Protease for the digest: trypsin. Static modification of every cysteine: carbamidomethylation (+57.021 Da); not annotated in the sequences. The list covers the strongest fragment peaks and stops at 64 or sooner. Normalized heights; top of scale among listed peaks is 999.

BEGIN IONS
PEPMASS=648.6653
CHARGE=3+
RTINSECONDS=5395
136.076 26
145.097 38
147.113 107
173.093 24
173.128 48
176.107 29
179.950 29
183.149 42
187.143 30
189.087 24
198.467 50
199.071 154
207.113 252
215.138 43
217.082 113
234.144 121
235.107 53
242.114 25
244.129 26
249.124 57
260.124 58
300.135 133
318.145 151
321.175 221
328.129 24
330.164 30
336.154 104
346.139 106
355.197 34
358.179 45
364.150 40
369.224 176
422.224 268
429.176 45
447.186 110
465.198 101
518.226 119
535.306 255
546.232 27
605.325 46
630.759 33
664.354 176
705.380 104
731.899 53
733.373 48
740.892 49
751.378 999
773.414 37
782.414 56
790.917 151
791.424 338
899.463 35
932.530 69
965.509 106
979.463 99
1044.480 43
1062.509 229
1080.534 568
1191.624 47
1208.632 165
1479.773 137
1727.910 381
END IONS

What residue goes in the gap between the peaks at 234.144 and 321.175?
Observed 87.031, residue mass 87.032, matched to serine (S).

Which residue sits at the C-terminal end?
K, that is, lysine.

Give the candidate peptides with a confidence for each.
- (ac)-SSFTASLKDTLSELTSSK, 0.99

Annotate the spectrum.
internal-TA-CO	145.097
y1	147.113
internal-TA	173.093
internal-TL-CO	187.143
a2	189.087
b2-H2O	199.071
internal-SF-CO	207.113
internal-TL	215.138
b2	217.082
y2	234.144
internal-SF	235.107
internal-TAS-H2O	242.114
internal-KD	244.129
internal-FT	249.124
internal-TAS	260.124
y3	321.175
internal-DTL	330.164
a3	336.154
b3-H2O	346.139
b3	364.150
y4	422.224
b4-H2O	447.186
b4	465.198
b5-H2O	518.226
y5	535.306
y6	664.354
y14-NH3++	731.899
y7-H2O	733.373
y7	751.378
y15-NH3++	782.414
y15++	790.917
y17-NH3++	899.463
y9	965.509
b9	979.463
b10-H2O	1062.509
b10	1080.534
y11-NH3	1191.624
y11	1208.632
y14	1479.773
y16	1727.910

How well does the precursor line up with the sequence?
The expected m/z is 648.6651, making the error +0.3 ppm.

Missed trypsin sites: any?
1 missed: after K8.

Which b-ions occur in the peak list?
b2, b3, b4, b9 and b10.